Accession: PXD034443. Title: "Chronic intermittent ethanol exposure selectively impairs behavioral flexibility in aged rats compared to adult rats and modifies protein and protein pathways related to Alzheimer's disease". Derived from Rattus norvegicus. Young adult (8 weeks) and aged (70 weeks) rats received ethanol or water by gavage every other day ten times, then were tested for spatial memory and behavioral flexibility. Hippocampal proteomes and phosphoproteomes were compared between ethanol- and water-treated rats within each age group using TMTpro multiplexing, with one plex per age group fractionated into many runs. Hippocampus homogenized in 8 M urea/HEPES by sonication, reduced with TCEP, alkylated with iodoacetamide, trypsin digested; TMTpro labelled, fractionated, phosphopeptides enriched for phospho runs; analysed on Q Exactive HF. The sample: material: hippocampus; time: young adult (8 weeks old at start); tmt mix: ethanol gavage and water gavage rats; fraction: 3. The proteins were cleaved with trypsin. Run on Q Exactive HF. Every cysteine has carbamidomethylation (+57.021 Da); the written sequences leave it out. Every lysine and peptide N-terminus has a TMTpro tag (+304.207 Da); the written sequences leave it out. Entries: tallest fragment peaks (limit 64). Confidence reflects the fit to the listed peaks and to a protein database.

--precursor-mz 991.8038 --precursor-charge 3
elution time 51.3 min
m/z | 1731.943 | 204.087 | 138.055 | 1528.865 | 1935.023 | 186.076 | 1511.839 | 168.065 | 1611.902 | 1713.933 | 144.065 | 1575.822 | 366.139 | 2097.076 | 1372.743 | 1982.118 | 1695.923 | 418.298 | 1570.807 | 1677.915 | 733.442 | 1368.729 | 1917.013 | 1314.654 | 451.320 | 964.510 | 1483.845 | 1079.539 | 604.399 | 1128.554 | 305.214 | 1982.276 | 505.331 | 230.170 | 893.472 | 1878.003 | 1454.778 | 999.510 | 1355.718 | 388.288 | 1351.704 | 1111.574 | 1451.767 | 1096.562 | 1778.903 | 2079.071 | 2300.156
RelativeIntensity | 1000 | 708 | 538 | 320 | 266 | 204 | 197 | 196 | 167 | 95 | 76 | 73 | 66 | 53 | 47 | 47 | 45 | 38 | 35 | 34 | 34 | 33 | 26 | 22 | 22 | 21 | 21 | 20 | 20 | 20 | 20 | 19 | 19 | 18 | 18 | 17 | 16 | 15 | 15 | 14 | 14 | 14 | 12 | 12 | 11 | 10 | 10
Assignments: HexNAc fragment oxonium = 138.055, HexNAc fragment oxonium = 144.065, HexNAc-2H2O oxonium = 168.065, HexNAc-H2O oxonium = 186.076, HexNAc oxonium = 204.087, whole tag = 305.214, HexHexNAc oxonium = 366.139, b1 = 418.298, y1 = 451.320, b2 = 505.331, b3 = 604.399, b4 = 733.442, b5 = 893.472, b6 = 964.510, y7 = 1111.574, Y0 = 1528.865, Y1 = 1731.943, Y1+Fuc = 1878.003, Y2 = 1935.023, Y3 = 2097.076
Putative IDs: {"LSVECAN[Glycan:HexNAc4Hex3Fuc1]K": "90%"}
Precursor error: -0.6 ppm
Share of listed intensity explained: 78%
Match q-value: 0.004
Organism: Rattus norvegicus
Order taken from the database: none